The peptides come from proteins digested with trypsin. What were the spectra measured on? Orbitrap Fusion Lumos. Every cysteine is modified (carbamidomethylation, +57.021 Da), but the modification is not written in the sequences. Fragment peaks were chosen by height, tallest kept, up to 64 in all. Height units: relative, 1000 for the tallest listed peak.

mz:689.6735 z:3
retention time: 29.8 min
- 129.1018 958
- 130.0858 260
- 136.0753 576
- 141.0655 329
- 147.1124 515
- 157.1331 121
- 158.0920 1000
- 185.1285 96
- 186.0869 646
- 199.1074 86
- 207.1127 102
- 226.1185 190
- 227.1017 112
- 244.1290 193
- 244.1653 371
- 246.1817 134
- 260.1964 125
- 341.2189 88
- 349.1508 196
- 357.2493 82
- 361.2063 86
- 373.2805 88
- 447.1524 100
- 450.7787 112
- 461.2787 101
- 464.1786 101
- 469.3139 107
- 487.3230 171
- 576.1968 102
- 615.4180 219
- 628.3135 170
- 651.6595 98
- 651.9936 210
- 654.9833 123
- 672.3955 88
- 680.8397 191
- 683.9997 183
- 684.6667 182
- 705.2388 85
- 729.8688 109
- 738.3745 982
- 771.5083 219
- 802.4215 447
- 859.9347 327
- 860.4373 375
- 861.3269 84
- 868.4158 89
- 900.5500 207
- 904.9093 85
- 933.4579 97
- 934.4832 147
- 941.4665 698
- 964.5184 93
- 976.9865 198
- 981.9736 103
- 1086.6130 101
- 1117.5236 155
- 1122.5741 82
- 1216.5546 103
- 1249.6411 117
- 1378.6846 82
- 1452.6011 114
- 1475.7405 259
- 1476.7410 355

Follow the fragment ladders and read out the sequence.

From precursor m/z 689.6735 and charge 3+, the neutral mass comes to 2065.999 Da.

The y ions, taken from the C-terminus, build up from water plus a proton (19.018):
y1 147.1124: +128.0946 = K
y2 260.1964: +113.0840 = L/I
y3 373.2805: +113.0841 = L/I
y4 487.3230: +114.0425 = N
y5 615.4180: +128.0950 = K
y ion 771.5083: +156.0903 = a mass that would fit R, or G + V
y ion 900.5500: +129.0417 = E
y ion 1086.6130: +186.0630 = a mass that would fit W, or A + D, or E + G
y ion 1249.6411: +163.0281 = M(+31.99)
y ion 1378.6846: +129.0435 = E
y ion 1475.7405: +97.0559 = P
Intact peptide (MH+) less the final y ion: 591.27 = an unassigned stretch

b ions, from the N-terminus, starting at a proton (1.007):
b2 186.0869: +185.0796 = a mass that would fit A + N, or G + Q
b3 349.1508: +163.0639 = Y
b4 464.1786: +115.0278 = D
b ion 1452.6011: +988.4225 = an unassigned stretch

Joining the ladders at b 464.1786 and y 1475.7405: 128.09 = K

These singly charged ions give only part of the sequence: [185.0796]YDKPEM[+31.9898][186.0630]E[156.0903]KNLLK. Mass does not tell L from I, so L stands for either.

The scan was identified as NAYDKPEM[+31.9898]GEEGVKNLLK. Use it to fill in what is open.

- NA: calculated 185.080, observed 185.0796
- GE: calculated 186.064, observed 186.0630
- GV: calculated 156.090, observed 156.0903
Whole peptide: calculated 2065.999 Da, measured 2065.999.

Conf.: probable, 90%
Fragment assignments: 147.11: y1 | 260.20: y2 | 373.28: y3 | 487.32: y4 | 244.17: y4^2 | 615.42: y5 | 771.51: y7 | 900.55: y8 | 450.78: y8^2 | 1086.61: y10 | 1249.64: y11 | 1378.68: y12 | 1475.74: y13 | 738.37: y13^2 | 802.42: y14^2 | 859.93: y15^2 | 941.47: y16^2 | 976.99: y17^2 | 651.66: y17^3 | 186.09: b2 | 349.15: b3 | 464.18: b4 | 1452.60: b13 | 129.10: y1-H2O | 130.09: y1-NH3 | 469.31: y4-H2O | 680.84: y12-H2O^2 | 447.15: b4-NH3 | 158.09: a2 | 684.00: p-NH3^3 | 199.11: internal PE-CO | 227.10: internal PE | 244.13: internal DK | 341.22: internal NLL | 576.20: internal PEM[+31.9898]GE | 705.24: internal PEM[+31.9898]GEE | 136.08: imm(Y) | 651.99: y17^3 iso1 | 860.44: y15^2 iso1 | 1476.74: y13 iso1